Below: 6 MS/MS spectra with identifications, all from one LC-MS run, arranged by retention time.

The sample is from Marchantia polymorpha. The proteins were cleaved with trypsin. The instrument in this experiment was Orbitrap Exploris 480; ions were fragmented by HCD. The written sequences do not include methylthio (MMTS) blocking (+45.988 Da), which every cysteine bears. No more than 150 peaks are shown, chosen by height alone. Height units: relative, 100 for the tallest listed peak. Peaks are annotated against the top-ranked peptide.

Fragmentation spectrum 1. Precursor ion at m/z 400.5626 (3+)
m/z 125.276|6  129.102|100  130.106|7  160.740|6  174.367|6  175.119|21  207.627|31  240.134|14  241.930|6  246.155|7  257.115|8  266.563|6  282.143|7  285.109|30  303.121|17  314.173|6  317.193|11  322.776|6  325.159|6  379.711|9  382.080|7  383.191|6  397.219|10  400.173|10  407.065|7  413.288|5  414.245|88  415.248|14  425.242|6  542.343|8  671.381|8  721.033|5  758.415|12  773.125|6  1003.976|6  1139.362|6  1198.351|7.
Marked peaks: y1 at 175.12, y4++ at 207.63, b2-H2O at 240.13, y2 at 246.16, internal-EAL at 314.17, y3 at 317.19, y7++ at 379.71, y4-NH3 at 397.22, y4 at 414.25, y4 isotope at 415.25, b4-NH3 at 425.24, y5 at 542.34, y6 at 671.38, y7 at 758.42
Interpretation: KEALSEKPAAR [firm]
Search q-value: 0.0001

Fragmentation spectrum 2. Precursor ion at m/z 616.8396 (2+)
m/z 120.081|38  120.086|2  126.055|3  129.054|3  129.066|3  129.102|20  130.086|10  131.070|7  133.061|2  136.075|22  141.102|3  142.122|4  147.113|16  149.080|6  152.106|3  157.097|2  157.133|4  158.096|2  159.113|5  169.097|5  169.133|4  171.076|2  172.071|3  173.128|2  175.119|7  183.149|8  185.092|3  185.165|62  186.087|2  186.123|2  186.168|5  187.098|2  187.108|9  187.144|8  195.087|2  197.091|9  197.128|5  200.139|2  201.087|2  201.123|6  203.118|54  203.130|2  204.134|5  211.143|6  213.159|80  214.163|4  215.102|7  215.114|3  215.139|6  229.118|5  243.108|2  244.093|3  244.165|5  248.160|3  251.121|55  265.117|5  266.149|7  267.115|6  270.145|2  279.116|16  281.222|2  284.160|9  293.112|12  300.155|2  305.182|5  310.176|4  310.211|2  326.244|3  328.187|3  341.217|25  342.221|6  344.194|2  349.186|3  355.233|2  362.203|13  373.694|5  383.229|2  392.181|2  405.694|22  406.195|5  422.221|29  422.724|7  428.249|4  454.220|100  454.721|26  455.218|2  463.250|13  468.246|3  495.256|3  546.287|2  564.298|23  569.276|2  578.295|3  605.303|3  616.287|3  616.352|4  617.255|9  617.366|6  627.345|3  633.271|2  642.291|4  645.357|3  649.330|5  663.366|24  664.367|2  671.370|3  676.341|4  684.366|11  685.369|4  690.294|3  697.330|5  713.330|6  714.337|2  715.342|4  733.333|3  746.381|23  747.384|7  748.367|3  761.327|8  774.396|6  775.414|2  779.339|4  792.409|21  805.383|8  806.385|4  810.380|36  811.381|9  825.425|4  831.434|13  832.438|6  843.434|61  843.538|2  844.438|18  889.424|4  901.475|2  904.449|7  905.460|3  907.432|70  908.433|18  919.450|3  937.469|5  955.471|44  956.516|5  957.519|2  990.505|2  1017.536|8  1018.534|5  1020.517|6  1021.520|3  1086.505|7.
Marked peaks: y1-H2O at 129.10, y1-NH3 at 130.09, imm(Y) at 136.08, y1 at 147.11, a2 at 185.17, a2 isotope at 186.17, y2-H2O at 200.14, y2-NH3 at 201.12, b2 at 213.16, b2 isotope at 214.16, internal-PPA at 266.15, internal-VIP at 310.21, b3 at 326.24, y8-CH4SO++ at 373.69, y8++ at 405.69, y8++ isotope at 406.20, y9-CH4SO++ at 422.22, y9-CH4SO++ isotope at 422.72, y9++ at 454.22, y9++ isotope at 454.72, y5 at 495.26, y6-CH4SO at 578.30, internal-PPAM[Oxidation]GY at 633.27, y6 at 642.29, y7-CH4SO at 649.33, y7 at 713.33, y7 isotope at 714.34, y8-CH4SO at 746.38, y8-CH4SO isotope at 747.38, y8 at 810.38, y8 isotope at 811.38, y9-CH4SO at 843.43, y9-CH4SO isotope at 844.44, y9 at 907.43, y9 isotope at 908.43, y10-CH4SO at 956.52, y10-CH4SO isotope at 957.52, y10 at 1020.52, y10 isotope at 1021.52
Interpretation: LVIPPAM[Oxidation]GYGAK [firm]
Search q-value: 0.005
Probably co-isolated: FMYEVTTGTGK (2+, m/z 617.29): y2 at 204.13, b2 at 279.12, y3 at 305.18, y4 at 362.20, y5 at 463.25, y6 at 564.30, y7 at 663.37, y8 at 792.41, y9 at 955.47, y10 at 1086.51

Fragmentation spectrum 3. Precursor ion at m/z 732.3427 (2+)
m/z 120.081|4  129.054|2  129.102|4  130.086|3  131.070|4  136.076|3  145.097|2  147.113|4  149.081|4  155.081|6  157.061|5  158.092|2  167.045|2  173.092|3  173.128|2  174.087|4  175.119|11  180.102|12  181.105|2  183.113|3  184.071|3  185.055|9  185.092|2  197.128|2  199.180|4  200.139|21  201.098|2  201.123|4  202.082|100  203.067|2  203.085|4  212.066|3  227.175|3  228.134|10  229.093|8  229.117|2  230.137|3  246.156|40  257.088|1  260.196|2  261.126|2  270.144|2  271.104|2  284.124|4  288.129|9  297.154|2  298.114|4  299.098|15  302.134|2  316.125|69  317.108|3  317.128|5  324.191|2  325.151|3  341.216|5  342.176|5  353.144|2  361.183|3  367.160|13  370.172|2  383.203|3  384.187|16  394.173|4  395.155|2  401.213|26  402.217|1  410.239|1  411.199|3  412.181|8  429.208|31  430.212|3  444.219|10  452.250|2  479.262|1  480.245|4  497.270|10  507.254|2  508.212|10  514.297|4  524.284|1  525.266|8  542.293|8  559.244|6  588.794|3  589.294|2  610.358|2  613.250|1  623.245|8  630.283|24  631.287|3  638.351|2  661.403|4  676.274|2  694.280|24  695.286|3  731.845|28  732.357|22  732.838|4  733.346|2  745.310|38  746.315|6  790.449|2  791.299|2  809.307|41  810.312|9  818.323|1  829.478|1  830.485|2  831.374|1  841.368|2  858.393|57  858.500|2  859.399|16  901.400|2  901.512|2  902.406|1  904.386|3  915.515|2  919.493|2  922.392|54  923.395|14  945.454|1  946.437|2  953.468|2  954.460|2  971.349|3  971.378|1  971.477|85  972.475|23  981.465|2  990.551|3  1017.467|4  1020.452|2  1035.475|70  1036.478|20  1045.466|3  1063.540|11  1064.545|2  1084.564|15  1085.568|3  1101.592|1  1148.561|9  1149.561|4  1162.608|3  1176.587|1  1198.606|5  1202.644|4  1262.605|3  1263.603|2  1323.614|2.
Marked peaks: y1-NH3 at 158.09, a2 at 174.09, y1 at 175.12, b2-H2O at 184.07, b2-NH3 at 185.06, internal-IL-CO at 199.18, internal-NI-CO at 200.14, internal-NN-CO at 201.10, internal-LD-CO at 201.12, b2 at 202.08, b2 isotope at 203.09, internal-IL at 227.18, internal-NI at 228.13, internal-NN at 229.09, internal-LD at 229.12, y2 at 246.16, a3 at 288.13, b3-H2O at 298.11, b3-NH3 at 299.10, b3 at 316.13, b3 isotope at 317.13, internal-NIL at 341.22, internal-NNI at 342.18, y3 at 361.18, a4 at 401.21, a4 isotope at 402.22, b4-H2O at 411.20, b4-NH3 at 412.18, b4 at 429.21, b4 isotope at 430.21, y4-CH4SO at 444.22, y4 at 508.21, a5 at 514.30, b5-H2O at 524.28, b5-NH3 at 525.27, b5 at 542.29, y5-CH4SO at 559.24, y5 at 623.25, y6-CH4SO at 630.28, y6-CH4SO isotope at 631.29, b6-NH3 at 638.35, y6-H2O at 676.27, y6 at 694.28, y6 isotope at 695.29, y7-CH4SO at 745.31, y7-CH4SO isotope at 746.32, y7-H2O at 791.30, y7 at 809.31, y7 isotope at 810.31, y8-CH4SO at 858.39, y8-CH4SO isotope at 859.40, y8-H2O at 904.39, y8 at 922.39, y8 isotope at 923.40, y9-CH4SO at 971.48, y9-CH4SO isotope at 972.48, y9-H2O at 1017.47, y9 at 1035.48, y9 isotope at 1036.48, y10-CH4SO at 1084.56, y10-CH4SO isotope at 1085.57, y10 at 1148.56, y10 isotope at 1149.56, y11-CH4SO at 1198.61, y11 at 1262.61, y11 isotope at 1263.60
Interpretation: SNNILLDADM[Oxidation]DAR [firm]
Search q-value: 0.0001 | From protein: Protein kinase domain-containing protein (Mp_1g19400, A0AAF6ARW1)

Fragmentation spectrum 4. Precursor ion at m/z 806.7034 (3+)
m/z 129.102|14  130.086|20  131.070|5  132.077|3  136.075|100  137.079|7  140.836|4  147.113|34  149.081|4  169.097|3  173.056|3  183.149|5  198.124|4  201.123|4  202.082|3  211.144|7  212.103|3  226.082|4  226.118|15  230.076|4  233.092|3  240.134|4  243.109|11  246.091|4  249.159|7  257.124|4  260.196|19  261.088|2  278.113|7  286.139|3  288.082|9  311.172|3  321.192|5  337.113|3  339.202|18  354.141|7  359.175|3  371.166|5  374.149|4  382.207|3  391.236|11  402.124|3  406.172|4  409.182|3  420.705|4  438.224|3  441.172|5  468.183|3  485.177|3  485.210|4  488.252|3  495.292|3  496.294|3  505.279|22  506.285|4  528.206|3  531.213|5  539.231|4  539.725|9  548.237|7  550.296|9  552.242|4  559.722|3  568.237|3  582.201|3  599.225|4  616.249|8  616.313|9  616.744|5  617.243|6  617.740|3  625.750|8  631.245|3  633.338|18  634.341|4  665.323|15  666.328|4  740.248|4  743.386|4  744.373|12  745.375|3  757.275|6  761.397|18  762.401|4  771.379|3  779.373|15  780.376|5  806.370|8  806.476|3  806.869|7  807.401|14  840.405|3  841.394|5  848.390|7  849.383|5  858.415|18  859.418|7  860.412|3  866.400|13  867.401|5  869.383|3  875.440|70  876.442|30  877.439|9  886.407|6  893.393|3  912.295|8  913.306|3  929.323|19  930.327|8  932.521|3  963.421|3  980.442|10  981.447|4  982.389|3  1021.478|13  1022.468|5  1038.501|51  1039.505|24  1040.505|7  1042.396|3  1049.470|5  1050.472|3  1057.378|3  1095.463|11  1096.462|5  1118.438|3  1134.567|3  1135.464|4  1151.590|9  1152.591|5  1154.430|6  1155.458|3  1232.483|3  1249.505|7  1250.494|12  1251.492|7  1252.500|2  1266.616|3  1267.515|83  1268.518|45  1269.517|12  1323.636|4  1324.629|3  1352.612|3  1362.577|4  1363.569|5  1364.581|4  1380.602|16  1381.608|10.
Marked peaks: y1-H2O at 129.10, y1-NH3 at 130.09, imm(Y) at 136.08, imm(Y) isotope at 137.08, y1 at 147.11, internal-DG at 173.06, a2 at 183.15, internal-PQ-CO at 198.12, internal-NS at 202.08, b2 at 211.14, internal-PN at 212.10, internal-PQ at 226.12, internal-ND at 230.08, internal-NQ at 243.11, internal-NM at 246.09, internal-QQ at 257.12, y2 at 260.20, internal-YN at 278.11, internal-GDL at 286.14, internal-DGD at 288.08, b3-H2O at 321.19, b3 at 339.20, internal-NML at 359.18, internal-NQQ at 371.17, internal-QNM at 374.15, y3 at 391.24, internal-NDGD at 402.12, internal-YNQ at 406.17, y7++ at 438.22, internal-PNDN at 441.17, internal-NQQN at 485.21, y4-NH3 at 488.25, y4 at 505.28, y4 isotope at 506.29, internal-PNDNS at 528.21, b5 at 550.30, internal-PQPND at 552.24, y5-NH3 at 616.31, y5 at 633.34, y5 isotope at 634.34, b6 at 665.32, b6 isotope at 666.33, y6-NH3 at 744.37, y6-NH3 isotope at 745.38, y6 at 761.40, y6 isotope at 762.40, b7 at 779.37, b7 isotope at 780.38, b8-H2O at 848.39, y7-NH3 at 858.42, y7-NH3 isotope at 859.42, b8 at 866.40, b8 isotope at 867.40, y7 at 875.44, y7 isotope at 876.44, y7 2nd isotope at 877.44, b9-NH3 at 963.42, b9 at 980.44, b9 isotope at 981.45, y8-NH3 at 1021.48, y8 at 1038.50, y8 isotope at 1039.51, y8 2nd isotope at 1040.51, b10 at 1095.46, b10 isotope at 1096.46, y9-NH3 at 1134.57, b11-NH3 at 1135.46, y9 at 1151.59, y9 isotope at 1152.59, b12-H2O at 1249.51, b12-NH3 at 1250.49, b12-NH3 isotope at 1251.49, b12-NH3 2nd isotope at 1252.50, y10 at 1266.62, b12 at 1267.52, b12 isotope at 1268.52, b12 2nd isotope at 1269.52, y11 at 1323.64, y11 isotope at 1324.63, a13 at 1352.61, b13-NH3 at 1363.57, b13-NH3 isotope at 1364.58, b13 at 1380.60, b13 isotope at 1381.61
Interpretation: IPQPNDNSNDGDLYNQQNMLK [firm]
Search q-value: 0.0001

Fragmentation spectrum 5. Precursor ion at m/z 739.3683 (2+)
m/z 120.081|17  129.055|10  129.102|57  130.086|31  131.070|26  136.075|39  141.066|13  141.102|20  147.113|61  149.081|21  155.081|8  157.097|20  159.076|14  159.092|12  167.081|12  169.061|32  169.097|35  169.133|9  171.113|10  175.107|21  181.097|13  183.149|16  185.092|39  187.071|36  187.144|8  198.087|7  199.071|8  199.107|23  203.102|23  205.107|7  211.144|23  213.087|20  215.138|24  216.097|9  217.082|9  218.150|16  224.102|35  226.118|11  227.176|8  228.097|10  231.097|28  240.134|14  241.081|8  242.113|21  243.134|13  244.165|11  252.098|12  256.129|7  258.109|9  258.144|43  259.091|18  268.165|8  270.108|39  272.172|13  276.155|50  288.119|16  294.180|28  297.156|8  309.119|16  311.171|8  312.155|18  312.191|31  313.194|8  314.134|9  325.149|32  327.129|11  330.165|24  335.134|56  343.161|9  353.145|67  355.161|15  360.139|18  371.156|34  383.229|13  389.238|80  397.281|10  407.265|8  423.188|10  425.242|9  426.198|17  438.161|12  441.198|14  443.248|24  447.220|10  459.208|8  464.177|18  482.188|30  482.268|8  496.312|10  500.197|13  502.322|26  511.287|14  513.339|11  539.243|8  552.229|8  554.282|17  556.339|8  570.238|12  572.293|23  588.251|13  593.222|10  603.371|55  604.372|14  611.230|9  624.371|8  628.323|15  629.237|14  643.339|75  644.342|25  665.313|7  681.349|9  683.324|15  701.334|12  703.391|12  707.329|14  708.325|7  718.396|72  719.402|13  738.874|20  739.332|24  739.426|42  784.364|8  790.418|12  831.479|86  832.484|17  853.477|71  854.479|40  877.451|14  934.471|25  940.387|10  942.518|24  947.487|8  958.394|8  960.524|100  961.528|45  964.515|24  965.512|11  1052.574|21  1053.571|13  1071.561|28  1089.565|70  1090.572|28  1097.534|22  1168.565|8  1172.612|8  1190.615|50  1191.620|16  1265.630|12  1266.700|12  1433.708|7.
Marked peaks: y1-H2O at 129.10, y1-NH3 at 130.09, y1 at 147.11, a2 at 159.08, b2-H2O at 169.06, b2 at 187.07, y2-H2O at 258.14, b3-H2O at 270.11, y2 at 276.16, b3 at 288.12, internal-LDT-H2O at 312.16, internal-LDT at 330.17, internal-TEE at 360.14, b4-H2O at 371.16, y3 at 389.24, internal-LDTI at 443.25, internal-ELDT at 459.21, b5-H2O at 500.20, y4 at 502.32, y5 at 603.37, y5 isotope at 604.37, b6-H2O at 629.24, y6 at 718.40, y6 isotope at 719.40, y7 at 831.48, y7 isotope at 832.48, y8-H2O at 942.52, b9-H2O at 958.39, y8 at 960.52, y8 isotope at 961.53, y9-H2O at 1071.56, y9 at 1089.57, y9 isotope at 1090.57, y10-H2O at 1172.61, y10 at 1190.62, y10 isotope at 1191.62
Interpretation: EGTTEELDTIIEK [firm]
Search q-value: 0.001 | From protein: DUF4378 domain-containing protein (AXG93_4118s1050, A0A176W2H5)
Probably co-isolated: SSAPSPQEPAPAYGSSGFNLPR (3+, m/z 739.69): y2 at 272.17, b4 at 343.16, y6 at 703.39, y7 at 790.42, y8 at 877.45, y9 at 934.47, y10 at 1097.53, y11 at 1168.57, y12 at 1265.63, y14 at 1433.71

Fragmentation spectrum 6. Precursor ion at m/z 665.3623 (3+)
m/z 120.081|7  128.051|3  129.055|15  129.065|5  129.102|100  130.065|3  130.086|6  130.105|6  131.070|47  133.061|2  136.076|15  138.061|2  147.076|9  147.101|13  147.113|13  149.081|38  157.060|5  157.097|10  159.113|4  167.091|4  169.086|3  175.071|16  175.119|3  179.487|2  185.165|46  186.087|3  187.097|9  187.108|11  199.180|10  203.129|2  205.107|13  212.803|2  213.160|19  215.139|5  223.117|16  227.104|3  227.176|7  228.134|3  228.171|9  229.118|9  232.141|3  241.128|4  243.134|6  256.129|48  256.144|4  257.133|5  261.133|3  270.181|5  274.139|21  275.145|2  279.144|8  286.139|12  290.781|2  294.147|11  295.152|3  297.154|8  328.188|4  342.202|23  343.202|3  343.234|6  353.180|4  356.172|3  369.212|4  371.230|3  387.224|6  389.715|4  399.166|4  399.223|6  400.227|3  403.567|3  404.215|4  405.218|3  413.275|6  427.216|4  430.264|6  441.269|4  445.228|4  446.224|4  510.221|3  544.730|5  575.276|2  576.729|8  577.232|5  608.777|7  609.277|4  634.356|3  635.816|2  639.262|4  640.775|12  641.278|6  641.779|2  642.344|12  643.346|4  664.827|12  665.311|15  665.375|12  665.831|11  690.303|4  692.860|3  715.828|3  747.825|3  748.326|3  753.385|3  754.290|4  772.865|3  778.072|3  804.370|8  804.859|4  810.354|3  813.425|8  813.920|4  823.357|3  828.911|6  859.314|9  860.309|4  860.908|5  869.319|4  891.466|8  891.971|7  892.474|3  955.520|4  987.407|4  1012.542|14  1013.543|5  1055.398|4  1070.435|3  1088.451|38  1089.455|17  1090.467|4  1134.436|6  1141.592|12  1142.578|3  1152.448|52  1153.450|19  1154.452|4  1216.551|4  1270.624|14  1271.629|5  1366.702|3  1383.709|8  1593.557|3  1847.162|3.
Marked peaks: y1-H2O at 129.10, y1-NH3 at 130.09, y1-H2O isotope at 130.11, y1 at 147.11, a2 at 185.17, b2 at 213.16, y2-H2O at 228.17, b3 at 270.18, y3 at 343.23, y4 at 430.26, y12++ at 635.82, y6 at 642.34, y6 isotope at 643.35, y15++ at 813.43, y15++ isotope at 813.92, y17++ at 891.47, y17++ isotope at 891.97, y17++ 2nd isotope at 892.47, y9 at 955.52, y10 at 1012.54, y10 isotope at 1013.54, y11 at 1141.59, y12 at 1270.62, y12 isotope at 1271.63, y13 at 1383.71
Interpretation: LVGVEILEEGGKQPDSPVK [firm]
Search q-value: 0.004
Probably co-isolated: SSVLLDVKPWDDETDM[Oxidation]K (3+, m/z 665.32): b2 at 175.07, b3 at 274.14, y2 at 294.15, b4 at 387.22, y4 at 510.22, y5 at 639.26, y6 at 754.29, y7 at 869.32, y8 at 1055.40, y9 at 1152.45